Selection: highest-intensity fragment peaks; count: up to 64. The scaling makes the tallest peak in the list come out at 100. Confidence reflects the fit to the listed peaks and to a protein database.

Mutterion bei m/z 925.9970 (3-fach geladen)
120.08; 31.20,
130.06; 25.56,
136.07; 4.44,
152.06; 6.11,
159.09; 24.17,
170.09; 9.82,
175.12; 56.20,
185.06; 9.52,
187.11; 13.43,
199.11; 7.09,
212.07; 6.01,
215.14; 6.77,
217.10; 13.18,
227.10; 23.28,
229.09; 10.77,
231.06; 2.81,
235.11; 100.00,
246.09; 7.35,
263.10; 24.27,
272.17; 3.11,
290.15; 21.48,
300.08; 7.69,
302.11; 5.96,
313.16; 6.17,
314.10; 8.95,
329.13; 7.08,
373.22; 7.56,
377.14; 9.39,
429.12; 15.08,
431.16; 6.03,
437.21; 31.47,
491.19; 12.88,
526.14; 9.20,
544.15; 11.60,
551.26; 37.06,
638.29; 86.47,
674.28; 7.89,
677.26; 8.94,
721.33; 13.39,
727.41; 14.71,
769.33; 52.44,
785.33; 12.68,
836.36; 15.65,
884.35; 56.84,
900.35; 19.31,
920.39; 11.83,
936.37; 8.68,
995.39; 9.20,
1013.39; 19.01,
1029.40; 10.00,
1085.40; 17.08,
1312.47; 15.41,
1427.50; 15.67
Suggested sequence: DFNNWKDW(+15.99)EDDS(+79.97)DEDMSNFDR (fairly confident); DFNNW(+15.99)KDWEDDS(+79.97)DEDMSNFDR (doubtful)
The peaks do not settle the modification site.
Elemental formula: C113H151N30O49PS | Specificity: one end was not made by the enzyme
Fragment ions, assuming the first: immonium F at 120.08; immonium W at 159.09; y1 at 175.12; internal NN at 229.09; internal DD at 231.06; a2 at 235.11; b2 at 263.10; y2 at 290.15; b3 at 377.14; y3 at 437.21; b4 at 491.19; y4 at 551.26; y5 at 638.29; b5 at 677.26; y6 at 769.33; y7 at 884.35; b7 at 920.39; y8-H2O at 995.39; y8 at 1013.39; y11-H3PO4 at 1312.47; y12-H3PO4 at 1427.50

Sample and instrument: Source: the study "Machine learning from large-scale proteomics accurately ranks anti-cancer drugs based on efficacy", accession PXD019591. The sample was prepared from Homo sapiens. Recorded for this sample: material: cancer cell line. Digestion protease: trypsin. Acquired on Q Exactive Plus.